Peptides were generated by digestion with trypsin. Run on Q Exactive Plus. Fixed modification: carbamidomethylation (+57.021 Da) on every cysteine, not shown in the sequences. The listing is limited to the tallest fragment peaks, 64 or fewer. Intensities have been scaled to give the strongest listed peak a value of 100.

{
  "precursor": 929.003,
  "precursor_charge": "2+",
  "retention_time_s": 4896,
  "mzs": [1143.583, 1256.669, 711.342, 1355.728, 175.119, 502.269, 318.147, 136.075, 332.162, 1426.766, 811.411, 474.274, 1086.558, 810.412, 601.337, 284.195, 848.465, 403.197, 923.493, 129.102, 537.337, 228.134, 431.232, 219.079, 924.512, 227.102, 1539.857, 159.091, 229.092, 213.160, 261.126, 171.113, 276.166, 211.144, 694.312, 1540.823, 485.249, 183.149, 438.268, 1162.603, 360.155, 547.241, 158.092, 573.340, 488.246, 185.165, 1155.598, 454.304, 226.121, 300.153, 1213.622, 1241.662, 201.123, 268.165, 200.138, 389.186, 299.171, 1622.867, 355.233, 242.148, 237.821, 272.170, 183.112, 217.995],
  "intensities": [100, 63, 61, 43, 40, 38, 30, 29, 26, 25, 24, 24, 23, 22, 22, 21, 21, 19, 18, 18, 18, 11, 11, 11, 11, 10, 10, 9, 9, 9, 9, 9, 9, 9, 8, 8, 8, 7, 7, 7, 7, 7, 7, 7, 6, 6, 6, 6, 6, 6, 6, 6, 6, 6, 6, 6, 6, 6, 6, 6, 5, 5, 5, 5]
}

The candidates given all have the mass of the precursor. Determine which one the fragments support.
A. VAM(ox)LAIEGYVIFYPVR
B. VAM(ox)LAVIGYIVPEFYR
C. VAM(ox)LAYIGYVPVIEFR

B: VAM(ox)LAVIGYIVPEFYR.

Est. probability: 99%
Fragment ions: 175.119: y(1), 485.249: y(3), 711.342: y(5), 810.412: y(6), 923.493: y(7), 1086.558: y(8), 1143.583: y(9), 1256.669: y(10), 1355.728: y(11), 1426.766: y(12), 1539.857: y(13), 171.113: b(2), 318.147: b(3), 431.232: b(4), 502.269: b(5), 601.337: b(6), 158.092: y(1)-NH3, 694.312: y(5)-NH3, 438.268: b(5)-CH4SO, 537.337: b(6)-CH4SO, 474.274: a(5), 573.340: a(6), 185.165: internal VI-CO, 213.160: internal VI, 219.079: internal AM(ox), 227.102: internal PE, 261.126: internal M(ox)L, 284.195: internal LAV, 332.162: internal AM(ox)L, 403.197: internal AM(ox)LA, 136.075: Imm-Y